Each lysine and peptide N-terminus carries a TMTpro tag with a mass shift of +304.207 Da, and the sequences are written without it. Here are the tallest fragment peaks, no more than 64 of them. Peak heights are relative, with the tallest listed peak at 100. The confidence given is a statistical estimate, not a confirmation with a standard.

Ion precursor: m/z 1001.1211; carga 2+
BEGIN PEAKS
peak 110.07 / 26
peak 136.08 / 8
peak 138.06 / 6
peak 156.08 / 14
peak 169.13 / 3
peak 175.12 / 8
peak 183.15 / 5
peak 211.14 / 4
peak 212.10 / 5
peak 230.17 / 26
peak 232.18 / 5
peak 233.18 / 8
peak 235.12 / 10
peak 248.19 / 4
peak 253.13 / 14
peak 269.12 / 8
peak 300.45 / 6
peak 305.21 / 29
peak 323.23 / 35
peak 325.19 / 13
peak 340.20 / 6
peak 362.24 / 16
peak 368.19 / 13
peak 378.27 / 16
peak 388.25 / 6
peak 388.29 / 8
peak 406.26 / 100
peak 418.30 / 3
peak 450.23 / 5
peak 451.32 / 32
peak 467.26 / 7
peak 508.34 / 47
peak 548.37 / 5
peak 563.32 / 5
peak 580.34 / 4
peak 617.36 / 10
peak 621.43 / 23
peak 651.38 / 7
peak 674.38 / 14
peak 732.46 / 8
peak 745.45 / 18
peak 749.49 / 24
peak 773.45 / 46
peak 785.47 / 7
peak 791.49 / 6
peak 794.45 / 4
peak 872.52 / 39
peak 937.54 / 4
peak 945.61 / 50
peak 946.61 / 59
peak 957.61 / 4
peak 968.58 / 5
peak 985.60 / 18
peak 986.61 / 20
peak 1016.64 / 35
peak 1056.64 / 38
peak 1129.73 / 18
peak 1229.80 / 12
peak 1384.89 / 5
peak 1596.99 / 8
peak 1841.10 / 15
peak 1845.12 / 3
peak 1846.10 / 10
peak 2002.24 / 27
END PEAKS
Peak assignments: y1 at 451.32, y2 at 508.34, y3 at 621.43, y4 at 749.49, y6 at 945.61, y7 at 1016.64, y8 at 1129.73, y11 at 1384.89, b1 at 406.26, b3 at 617.36, b4 at 674.38, b5 at 773.45, b6 at 872.52, b7 at 985.60, b8 at 1056.64, y4-NH3 at 732.46, b7-NH3 at 968.58, a1 at 378.27, a5 at 745.45, a7 at 957.61, int(PN) at 212.10, int(PNG) at 269.12, int(PVQ) at 325.19, int(PNGV) at 368.19, int(PNGVV) at 467.26, int(PNGVVL) at 580.34, intact tag at 305.21, y6 M+1 at 946.61, b7 M+1 at 986.61
Proposed peptides: {"TPNGVVLAPVQLGK": "near certain"}
Theoretical neutral mass: 2000.2279 Da; Precursor mass error: -0.1 ppm; Intensity explained: 68%; Bonds covered: 11 of 13; Taxon: Homo sapiens; Measured neutral mass: 2000.228 Da; Order not fixed by the main ion series: P2-N3, P9-V10

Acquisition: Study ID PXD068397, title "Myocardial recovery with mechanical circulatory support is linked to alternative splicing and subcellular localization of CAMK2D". Sample species: Homo sapiens. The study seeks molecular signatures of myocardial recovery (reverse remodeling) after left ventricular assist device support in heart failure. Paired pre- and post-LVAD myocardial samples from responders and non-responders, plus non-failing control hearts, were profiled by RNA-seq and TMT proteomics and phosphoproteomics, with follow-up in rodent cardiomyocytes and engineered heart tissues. For digestion, trypsin was used. Measured on Q Exactive HF-X. Note that fragments of known charge are reported as if singly charged.